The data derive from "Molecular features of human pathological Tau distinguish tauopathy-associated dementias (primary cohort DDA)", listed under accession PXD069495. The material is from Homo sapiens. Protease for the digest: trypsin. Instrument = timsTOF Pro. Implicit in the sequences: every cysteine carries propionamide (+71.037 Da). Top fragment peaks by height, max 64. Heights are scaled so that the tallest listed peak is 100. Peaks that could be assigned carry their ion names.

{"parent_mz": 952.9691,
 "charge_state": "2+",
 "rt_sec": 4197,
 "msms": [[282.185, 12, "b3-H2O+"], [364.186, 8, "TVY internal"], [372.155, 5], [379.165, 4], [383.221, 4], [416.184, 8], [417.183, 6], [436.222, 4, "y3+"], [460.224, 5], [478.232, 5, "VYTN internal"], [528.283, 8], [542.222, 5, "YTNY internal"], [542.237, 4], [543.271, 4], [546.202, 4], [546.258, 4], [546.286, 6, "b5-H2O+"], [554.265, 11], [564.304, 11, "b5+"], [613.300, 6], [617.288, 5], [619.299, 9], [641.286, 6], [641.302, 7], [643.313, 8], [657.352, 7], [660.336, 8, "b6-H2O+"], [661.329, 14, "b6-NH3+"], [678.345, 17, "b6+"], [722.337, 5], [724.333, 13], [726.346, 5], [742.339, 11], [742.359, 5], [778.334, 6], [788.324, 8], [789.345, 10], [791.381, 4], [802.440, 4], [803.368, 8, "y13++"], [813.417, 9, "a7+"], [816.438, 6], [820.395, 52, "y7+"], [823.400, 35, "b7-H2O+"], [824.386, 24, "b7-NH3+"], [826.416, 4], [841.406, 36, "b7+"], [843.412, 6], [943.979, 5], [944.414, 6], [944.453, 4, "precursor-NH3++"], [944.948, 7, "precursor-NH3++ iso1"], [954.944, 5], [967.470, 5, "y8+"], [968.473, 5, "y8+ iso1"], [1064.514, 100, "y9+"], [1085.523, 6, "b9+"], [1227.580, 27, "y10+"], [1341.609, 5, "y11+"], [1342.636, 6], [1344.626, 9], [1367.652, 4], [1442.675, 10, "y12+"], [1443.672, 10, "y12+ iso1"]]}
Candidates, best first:
1) VTVYTNYPFPGETFNR (99%)
Precursor mass error: +6.9 ppm; Protein match: Glycogen debranching enzyme (AGL, P35573); Protein positions: 44-59; Taxon: Homo sapiens; Neutral mass: 1903.924 Da; Stretches of unproven order: V1-V3, P10-T13, F14-R16